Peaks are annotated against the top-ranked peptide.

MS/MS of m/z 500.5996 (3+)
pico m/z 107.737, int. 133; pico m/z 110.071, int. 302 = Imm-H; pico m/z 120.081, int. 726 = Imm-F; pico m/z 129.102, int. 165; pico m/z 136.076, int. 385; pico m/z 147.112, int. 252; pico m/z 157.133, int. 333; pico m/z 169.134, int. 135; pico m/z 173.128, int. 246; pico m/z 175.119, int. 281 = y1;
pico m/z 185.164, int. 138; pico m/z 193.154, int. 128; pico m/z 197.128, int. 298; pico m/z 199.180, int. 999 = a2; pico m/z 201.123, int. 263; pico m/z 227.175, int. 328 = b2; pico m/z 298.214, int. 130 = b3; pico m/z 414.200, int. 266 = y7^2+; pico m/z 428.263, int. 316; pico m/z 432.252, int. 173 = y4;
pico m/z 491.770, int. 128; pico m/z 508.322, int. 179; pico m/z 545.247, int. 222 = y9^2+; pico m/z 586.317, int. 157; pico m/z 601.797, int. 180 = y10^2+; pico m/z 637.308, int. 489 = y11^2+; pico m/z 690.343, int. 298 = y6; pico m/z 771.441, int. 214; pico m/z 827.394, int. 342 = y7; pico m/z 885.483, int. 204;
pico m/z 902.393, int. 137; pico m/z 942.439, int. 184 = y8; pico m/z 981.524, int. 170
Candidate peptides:
1. LIALFDHEEIGSR	high, 99%
PTMs: none | Intensity explained: 55% | Cleavages seen: 8 of 12 | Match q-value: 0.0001 | From protein: aspartyl aminopeptidase (ASPBRDRAFT_116002, A0A1L9UVG8) | Protein's organism: Aspergillus brasiliensis | Stretches of unproven order: I10-S12

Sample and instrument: Derived from Aspergillus brasiliensis CBS 101740. Sample conditions: strain: CBS 101740; material: conidia; treatment: untreated control; dose: 0 J/cm2. The proteins underwent trypsin digestion. Spectra from Q Exactive HF.